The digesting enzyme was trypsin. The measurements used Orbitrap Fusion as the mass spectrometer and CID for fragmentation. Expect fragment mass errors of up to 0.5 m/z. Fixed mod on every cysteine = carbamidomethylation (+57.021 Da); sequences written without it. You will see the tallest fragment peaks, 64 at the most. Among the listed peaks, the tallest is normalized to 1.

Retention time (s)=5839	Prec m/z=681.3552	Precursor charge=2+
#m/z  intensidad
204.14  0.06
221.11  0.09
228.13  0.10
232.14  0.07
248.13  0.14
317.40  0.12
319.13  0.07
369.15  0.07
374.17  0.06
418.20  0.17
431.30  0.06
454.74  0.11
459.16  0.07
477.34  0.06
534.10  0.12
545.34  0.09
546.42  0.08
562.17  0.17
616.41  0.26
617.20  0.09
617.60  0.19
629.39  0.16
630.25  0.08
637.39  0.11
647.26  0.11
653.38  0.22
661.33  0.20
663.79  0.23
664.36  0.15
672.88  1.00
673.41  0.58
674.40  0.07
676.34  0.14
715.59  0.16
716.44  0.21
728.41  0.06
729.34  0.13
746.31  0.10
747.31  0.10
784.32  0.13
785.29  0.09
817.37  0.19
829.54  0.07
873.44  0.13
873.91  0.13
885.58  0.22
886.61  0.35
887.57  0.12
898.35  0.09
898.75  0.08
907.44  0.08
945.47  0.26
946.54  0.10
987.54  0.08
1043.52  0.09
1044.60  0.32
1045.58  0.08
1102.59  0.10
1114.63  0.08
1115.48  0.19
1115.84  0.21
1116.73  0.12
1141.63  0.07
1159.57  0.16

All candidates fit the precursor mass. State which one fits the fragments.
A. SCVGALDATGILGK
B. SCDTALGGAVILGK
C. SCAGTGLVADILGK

C
Matched ions (b and y): 7 for A, 7 for B and 17 for C.

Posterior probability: 0.99
Fragment ions: y2 204.14; b2 248.13; y3 317.40; b3 319.13; b5-H2O 459.16; b5 477.34; b6 534.10; y5 545.34; y6 616.41; b7 647.26; y7 715.59; b8-H2O 728.41; b8 746.31; b9 817.37; y9 885.58; y11 1043.52; b11 1045.58; y12 1114.63; b12-NH3 1141.63